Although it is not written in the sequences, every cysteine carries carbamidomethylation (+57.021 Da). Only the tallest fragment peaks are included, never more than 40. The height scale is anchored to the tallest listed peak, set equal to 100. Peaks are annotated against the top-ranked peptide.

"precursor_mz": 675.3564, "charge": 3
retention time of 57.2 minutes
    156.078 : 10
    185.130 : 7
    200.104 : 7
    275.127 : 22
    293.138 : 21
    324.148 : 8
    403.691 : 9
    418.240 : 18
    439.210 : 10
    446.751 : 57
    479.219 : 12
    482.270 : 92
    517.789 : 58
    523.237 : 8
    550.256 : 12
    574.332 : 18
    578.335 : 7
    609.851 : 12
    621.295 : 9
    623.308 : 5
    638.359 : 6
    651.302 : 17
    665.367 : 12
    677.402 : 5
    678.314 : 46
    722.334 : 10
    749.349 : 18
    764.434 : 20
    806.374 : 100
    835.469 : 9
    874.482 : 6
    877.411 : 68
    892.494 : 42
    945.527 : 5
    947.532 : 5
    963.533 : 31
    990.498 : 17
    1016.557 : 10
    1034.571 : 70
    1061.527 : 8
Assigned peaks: 156.078 = y(1), 185.130 = int(LA), 200.104 = int(AGA), 275.127 = y(2)-18, 293.138 = y(2), 324.148 = int(WH), 403.691 = y(8)(2+), 439.210 = y(9)(2+), 479.219 = y(3), 550.256 = y(4), 621.295 = y(5), 665.367 = b(8), 678.314 = y(6), 749.349 = y(7), 764.434 = b(9), 806.374 = y(8), 835.469 = b(10), 874.482 = b(11)-18, 877.411 = y(9), 892.494 = b(11), 945.527 = b(12)-18, 963.533 = b(12), 990.498 = y(10), 1016.557 = b(13)-18, 1034.571 = b(13), 1061.527 = y(11)
What it could be:
1. SPGPLAAAVAGAALAGAGAAWHH (confidence 0.60)
2. PSGPLAAAVAGAALAGAGAAWHH (confidence 0.40)
The order of two neighbouring residues is in doubt.

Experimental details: Source organism: Homo sapiens. Ion dissociation was performed by HCD.